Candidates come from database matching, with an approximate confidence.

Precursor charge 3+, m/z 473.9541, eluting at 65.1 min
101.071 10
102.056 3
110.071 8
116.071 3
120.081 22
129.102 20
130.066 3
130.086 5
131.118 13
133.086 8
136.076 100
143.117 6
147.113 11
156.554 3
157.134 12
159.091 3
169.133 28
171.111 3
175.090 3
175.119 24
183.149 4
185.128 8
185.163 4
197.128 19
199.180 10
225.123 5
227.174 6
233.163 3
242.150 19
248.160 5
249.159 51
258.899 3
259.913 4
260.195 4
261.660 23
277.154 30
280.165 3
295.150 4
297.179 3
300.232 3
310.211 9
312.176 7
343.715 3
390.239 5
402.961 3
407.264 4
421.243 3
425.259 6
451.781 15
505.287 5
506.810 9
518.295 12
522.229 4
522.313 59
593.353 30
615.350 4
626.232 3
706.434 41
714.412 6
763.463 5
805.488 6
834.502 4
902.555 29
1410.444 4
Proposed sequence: YLLQPVLAPLHR - 99%
PTMs: none
Calculated mass: 1418.8398 Da
Cleavages seen: 10 of 11
Taxon: Homo sapiens
Stretches of unproven order: Y1-L2
Peak annotations: Imm-Y = 136.076, y4+ = 522.313, a2+ = 249.159, y6+ = 706.434, b2+ = 277.154, y5+ = 593.353, y8+ = 902.555, PV-CO internal = 169.133, y1+ = 175.119, y4++ = 261.660, LQ internal = 242.150, PV internal = 197.128, y8++ = 451.781, b4+ = 518.295, LA-CO internal = 157.134, LL-CO internal = 199.180, Imm-Q = 101.071, PVL internal = 310.211, Imm-H = 110.071, LA internal = 185.128, y2+ = 312.176, b6+ = 714.412, y3+ = 425.259, LL internal = 227.174, b3+ = 390.239, y4-NH3+ = 505.287, y2-NH3+ = 295.150, b5+ = 615.350, y5++ = 297.179

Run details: The sample was sourced from Homo sapiens. Conditions of this sample: strain: HEK293; material: cell lysate; extract: GFP-Trap affinity pull-down. Peptides were generated by digestion with trypsin. Spectra were acquired by HCD fragmentation; the instrument was Q Exactive HF-X.